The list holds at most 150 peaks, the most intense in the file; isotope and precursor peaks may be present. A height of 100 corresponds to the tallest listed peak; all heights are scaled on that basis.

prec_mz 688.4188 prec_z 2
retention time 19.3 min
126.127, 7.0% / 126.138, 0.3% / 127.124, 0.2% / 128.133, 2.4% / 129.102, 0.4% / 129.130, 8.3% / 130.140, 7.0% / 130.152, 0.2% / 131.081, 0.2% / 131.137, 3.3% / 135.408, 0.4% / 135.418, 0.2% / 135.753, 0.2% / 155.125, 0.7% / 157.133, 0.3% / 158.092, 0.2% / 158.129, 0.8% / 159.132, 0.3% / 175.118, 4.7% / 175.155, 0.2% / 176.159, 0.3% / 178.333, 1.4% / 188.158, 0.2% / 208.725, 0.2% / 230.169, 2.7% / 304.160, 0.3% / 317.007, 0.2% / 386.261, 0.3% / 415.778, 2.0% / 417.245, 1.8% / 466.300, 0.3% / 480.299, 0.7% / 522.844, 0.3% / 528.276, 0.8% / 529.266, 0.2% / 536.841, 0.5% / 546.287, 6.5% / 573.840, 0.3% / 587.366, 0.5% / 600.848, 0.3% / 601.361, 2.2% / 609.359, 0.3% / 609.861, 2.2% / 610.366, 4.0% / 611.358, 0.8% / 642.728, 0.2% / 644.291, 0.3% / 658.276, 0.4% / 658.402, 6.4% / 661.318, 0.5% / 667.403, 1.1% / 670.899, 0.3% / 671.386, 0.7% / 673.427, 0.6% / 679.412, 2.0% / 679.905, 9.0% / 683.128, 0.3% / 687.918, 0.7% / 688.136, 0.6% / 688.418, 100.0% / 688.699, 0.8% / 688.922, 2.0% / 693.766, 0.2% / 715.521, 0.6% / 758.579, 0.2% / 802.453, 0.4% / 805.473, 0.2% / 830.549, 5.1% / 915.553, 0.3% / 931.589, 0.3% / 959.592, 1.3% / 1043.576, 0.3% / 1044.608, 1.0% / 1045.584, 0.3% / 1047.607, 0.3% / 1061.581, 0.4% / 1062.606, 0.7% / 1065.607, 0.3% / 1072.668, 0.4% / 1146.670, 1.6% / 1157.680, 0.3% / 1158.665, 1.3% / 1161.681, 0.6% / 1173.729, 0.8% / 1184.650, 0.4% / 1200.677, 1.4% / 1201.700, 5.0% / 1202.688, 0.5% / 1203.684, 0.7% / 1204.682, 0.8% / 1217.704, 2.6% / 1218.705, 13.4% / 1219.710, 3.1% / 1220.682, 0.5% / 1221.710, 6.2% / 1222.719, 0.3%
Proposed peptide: K[TMT6plex]K[TMT6plex]DELER
ID confidence: about even, 45%
Could also be: [TMT6plex]-KK[TMT6plex]DELER, less likely, 5%
The doubt is over which residue is modified.
Observed mass: 1374.823 Da
Peak annotations, taking the likeliest candidate: 688.418 precursor^2; 679.905 precursor-17^2; 129.130 reporter ion; 130.140 reporter ion; 126.127 reporter ion; 546.287 y4; 830.549 b3; 175.118 y1; 131.137 reporter ion; 230.169 whole tag; 128.133 reporter ion; 601.361 b6^2; 688.922 precursor^2 isotope; 679.412 precursor-18^2; 417.245 y3; 959.592 b4; 528.276 y4-18; 480.299 b4^2; 715.521 b2; 661.318 y5; 536.841 b5^2; 1072.668 b5; 304.160 y2; 644.291 y5-17; 127.124 reporter ion; 529.266 y4-17; 158.092 y1-17

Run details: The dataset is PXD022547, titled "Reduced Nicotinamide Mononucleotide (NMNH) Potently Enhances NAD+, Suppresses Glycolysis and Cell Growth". The sample analysed here came from Homo sapiens. Proteins extracted in 8 M urea, reduced, alkylated, trypsin digested 14 h, TMT sixplex labelled, pooled, desalted, HPLC fractionated; nano-LC-MS/MS on Orbitrap Fusion Lumos in data-dependent acquisition. Conditions of this sample: material: cultured cells. Protein digestion was performed with trypsin. Instrument = Orbitrap Fusion Lumos; fragmentation = HCD.